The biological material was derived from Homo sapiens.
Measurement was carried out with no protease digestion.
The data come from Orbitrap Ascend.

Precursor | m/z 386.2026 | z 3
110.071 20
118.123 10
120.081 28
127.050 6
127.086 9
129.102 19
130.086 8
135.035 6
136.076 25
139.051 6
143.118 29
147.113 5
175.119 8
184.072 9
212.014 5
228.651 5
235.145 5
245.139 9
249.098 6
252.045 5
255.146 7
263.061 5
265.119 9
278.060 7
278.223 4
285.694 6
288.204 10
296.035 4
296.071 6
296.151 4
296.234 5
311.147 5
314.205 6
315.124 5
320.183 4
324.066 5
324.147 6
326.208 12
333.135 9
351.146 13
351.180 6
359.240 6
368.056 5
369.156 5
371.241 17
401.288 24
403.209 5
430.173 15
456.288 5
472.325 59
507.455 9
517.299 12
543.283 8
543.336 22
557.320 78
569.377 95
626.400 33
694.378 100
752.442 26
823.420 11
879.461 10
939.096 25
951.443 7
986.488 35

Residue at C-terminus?
It is arginine (R).

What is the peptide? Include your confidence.
AVYEHWVPR (confident)

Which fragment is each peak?
y1 +R = 175.119, y3 +VP = 371.241, y4 +W = 557.320, y5 +H = 694.378, y6 +E = 823.420, y7 +Y = 986.488, y8^2 +V = 543.283, y2-NH3 = 255.146, y6-H2O^2 = 403.209, a2 = 143.118, YEH internal = 430.173, imm H = 110.071, imm Y = 136.076

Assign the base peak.
m/z 694.378 is identified as y5, representing the last 5 residues (HWVPR), charge 1+.

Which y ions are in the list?
y1, y3, y4, y5, y6, y7 and y8.

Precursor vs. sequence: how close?
Theoretical m/z = 386.2015, thus error = +3.0 ppm.

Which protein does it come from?
UDP-glucose 6-dehydrogenase (UGDH, O60701), residues 197 to 205.